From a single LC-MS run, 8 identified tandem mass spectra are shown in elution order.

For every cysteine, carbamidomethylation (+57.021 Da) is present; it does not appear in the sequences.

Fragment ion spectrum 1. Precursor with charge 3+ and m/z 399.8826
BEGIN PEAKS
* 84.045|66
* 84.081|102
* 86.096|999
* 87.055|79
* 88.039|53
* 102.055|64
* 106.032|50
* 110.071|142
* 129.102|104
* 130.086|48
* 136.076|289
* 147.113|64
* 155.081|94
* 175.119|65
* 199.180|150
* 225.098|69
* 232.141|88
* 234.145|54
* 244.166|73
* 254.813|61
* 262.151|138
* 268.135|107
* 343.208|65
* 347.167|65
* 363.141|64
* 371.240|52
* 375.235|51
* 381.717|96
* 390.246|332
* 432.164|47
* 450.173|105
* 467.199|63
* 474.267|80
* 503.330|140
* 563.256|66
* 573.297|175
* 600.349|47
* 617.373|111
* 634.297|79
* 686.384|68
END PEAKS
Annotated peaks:
84.045 → imm(E-H2O)
84.081 → imm(K-NH3)
86.096 → imm(L/I)
87.055 → imm(N)
102.055 → a1
110.071 → imm(H)
129.102 → y1-H2O
130.086 → y1-NH3
147.113 → y1
225.098 → internal-HS
363.141 → b3-H2O
390.246 → y3
450.173 → b4-H2O
503.330 → y4
563.256 → b5-H2O
600.349 → y5-NH3
617.373 → y5
Best match: ENHSINISRK (90%)
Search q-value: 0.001

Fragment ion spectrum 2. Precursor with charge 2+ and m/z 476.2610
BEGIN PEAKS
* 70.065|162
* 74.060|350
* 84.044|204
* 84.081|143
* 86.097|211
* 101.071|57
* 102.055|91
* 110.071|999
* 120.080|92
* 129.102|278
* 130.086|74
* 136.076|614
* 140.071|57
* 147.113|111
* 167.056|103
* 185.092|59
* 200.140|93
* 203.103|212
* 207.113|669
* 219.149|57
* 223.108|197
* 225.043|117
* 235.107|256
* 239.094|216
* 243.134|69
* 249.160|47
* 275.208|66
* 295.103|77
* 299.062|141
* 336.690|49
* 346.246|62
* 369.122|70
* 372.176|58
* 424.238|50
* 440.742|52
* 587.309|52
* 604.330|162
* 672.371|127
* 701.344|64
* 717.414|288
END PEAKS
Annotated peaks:
84.044 → imm(E-H2O)
84.081 → imm(K-NH3)
86.097 → imm(L/I)
102.055 → imm(E)
129.102 → y1-H2O
130.086 → y1-NH3
136.076 → imm(Y)
147.113 → y1
207.113 → a2
235.107 → b2
275.208 → y2
346.246 → y3
372.176 → internal-LEE
440.742 → y7 2+
587.309 → y5-NH3
604.330 → y5
717.414 → y6
Best match: AYLEEAKK (90%)
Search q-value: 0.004

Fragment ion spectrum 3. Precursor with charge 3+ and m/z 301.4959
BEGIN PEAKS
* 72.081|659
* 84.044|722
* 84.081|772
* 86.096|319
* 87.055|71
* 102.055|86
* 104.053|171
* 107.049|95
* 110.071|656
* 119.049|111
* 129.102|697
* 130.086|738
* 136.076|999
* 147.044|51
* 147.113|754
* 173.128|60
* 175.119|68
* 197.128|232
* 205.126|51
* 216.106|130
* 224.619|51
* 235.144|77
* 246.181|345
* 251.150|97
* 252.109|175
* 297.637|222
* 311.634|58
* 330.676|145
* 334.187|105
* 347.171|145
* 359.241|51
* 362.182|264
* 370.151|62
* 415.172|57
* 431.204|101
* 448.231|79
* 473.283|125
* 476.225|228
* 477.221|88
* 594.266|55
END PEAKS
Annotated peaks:
72.081 → imm(V)
84.044 → imm(E-H2O)
84.081 → imm(K-NH3)
86.096 → imm(L/I)
87.055 → imm(N)
102.055 → a1
110.071 → imm(H)
129.102 → y1-H2O
130.086 → y1-NH3
136.076 → imm(Y)
147.113 → y1
205.126 → y3 2+
246.181 → y2
251.150 → internal-LH
252.109 → internal-HN
330.676 → y5 2+
362.182 → b3-H2O
415.172 → internal-HNY
476.225 → b4-H2O
Best match: ELHNYVK (98%)
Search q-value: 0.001

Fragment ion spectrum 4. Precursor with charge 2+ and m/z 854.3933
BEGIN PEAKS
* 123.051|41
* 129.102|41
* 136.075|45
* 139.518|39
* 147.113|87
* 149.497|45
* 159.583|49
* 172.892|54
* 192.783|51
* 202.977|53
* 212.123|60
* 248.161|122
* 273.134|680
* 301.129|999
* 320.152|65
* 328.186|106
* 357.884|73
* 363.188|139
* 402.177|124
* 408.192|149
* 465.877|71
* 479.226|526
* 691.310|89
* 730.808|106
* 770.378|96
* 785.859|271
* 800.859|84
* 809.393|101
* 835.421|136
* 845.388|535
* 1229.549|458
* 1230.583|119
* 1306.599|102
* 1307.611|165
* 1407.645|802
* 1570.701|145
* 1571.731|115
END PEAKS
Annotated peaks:
129.102 → y1-H2O
136.075 → imm(Y)
147.113 → y1
248.161 → y2
273.134 → a2
301.129 → b2
402.177 → b3
408.192 → y3
730.808 → b13 2+
785.859 → y14 2+
845.388 → parent-H2O 2+
1306.599 → y12
1407.645 → y13
1570.701 → y14
Best match: HYTSAGVREPDSCTK (90%)
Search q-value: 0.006

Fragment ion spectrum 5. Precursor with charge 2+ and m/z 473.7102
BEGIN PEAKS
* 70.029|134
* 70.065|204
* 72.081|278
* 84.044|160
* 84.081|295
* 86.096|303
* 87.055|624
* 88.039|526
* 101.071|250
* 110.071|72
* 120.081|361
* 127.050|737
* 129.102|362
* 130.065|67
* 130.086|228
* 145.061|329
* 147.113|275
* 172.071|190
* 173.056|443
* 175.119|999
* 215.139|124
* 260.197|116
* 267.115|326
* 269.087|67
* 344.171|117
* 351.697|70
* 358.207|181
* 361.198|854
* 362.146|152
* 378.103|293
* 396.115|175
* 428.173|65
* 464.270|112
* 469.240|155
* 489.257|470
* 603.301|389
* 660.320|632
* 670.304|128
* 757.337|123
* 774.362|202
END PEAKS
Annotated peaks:
84.044 → imm(Q-NH3)
87.055 → imm(N)
88.039 → imm(D)
101.071 → imm(Q)
145.061 → a2
173.056 → b2
175.119 → y1
269.087 → b3-H2O
344.171 → y2-NH3
361.198 → y2
489.257 → y3
603.301 → y4
660.320 → y5
757.337 → y6-NH3
774.362 → y6
Best match: GDNGNQWR (99%)
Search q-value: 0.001

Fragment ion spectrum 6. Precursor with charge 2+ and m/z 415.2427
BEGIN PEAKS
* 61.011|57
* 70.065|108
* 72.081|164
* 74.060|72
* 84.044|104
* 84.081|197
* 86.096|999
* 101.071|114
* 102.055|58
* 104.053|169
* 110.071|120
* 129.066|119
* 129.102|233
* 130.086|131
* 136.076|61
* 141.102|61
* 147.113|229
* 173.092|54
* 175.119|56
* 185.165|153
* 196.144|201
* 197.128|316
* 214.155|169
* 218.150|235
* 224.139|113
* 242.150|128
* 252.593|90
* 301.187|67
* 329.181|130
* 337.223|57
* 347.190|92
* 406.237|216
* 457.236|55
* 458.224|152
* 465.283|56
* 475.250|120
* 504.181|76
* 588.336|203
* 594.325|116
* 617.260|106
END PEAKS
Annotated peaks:
84.044 → imm(E-H2O)
84.081 → imm(K-NH3)
86.096 → imm(L/I)
101.071 → a1
102.055 → imm(E)
129.102 → y1-H2O
130.086 → y1-NH3
147.113 → y1
214.155 → a2
218.150 → y2
224.139 → b2-H2O
242.150 → b2
329.181 → y3-H2O
337.223 → b3-H2O
347.190 → y3
406.237 → parent-H2O 2+
457.236 → y4-H2O
458.224 → y4-NH3
465.283 → b4-H2O
475.250 → y4
588.336 → y5
594.325 → b5-H2O
Best match: QILQEAK (99%)
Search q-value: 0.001

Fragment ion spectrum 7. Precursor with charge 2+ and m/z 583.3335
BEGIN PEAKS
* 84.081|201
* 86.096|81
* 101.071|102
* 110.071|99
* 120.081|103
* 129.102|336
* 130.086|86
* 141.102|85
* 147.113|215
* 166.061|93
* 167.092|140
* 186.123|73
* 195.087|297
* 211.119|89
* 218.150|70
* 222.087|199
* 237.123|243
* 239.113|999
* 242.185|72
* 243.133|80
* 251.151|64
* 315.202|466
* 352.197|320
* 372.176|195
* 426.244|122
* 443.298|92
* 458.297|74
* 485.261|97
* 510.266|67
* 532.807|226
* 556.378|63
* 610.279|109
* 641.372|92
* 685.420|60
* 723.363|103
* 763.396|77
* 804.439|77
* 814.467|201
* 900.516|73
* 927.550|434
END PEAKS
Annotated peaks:
84.081 → imm(K-NH3)
86.096 → imm(L/I)
110.071 → imm(H)
129.102 → y1-H2O
130.086 → y1-NH3
147.113 → y1
211.119 → a2
218.150 → y2
239.113 → b2
242.185 → internal-LK
243.133 → internal-LE
251.151 → internal-HL
315.202 → y3
352.197 → b3
372.176 → internal-LEE
443.298 → y4
485.261 → internal-LEEL
532.807 → y9 2+
556.378 → y5
610.279 → b5
685.420 → y6
723.363 → b6
814.467 → y7
927.550 → y8
Best match: THLEELKPAK (99%)
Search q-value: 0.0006

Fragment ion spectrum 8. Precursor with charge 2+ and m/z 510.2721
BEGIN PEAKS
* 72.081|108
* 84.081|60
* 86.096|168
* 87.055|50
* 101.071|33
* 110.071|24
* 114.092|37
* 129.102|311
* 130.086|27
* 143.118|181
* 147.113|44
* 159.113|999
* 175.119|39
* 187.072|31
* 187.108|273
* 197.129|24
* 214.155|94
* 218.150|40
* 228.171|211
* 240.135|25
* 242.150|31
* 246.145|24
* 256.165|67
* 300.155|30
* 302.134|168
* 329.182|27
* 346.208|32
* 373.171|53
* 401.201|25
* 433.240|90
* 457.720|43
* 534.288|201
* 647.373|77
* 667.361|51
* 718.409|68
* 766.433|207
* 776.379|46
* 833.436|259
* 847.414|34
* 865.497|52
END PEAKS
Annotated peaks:
72.081 → imm(V)
84.081 → imm(K-NH3)
86.096 → imm(L/I)
101.071 → imm(Q)
129.102 → y1-H2O
130.086 → y1-NH3
147.113 → y1
159.113 → a2
187.072 → internal-DA
187.108 → b2
218.150 → y2
300.155 → internal-DAI
302.134 → b3
329.182 → y3-NH3
346.208 → y3
373.171 → b4
401.201 → internal-DAIT
433.240 → y4
534.288 → y5
647.373 → y6
718.409 → y7
833.436 → y8
Best match: SVDAITSQAK (99%)
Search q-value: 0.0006

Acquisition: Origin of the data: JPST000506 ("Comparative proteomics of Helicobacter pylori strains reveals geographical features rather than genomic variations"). Sample conditions: organism: Helicobacter pylori. The digesting enzyme was trypsin.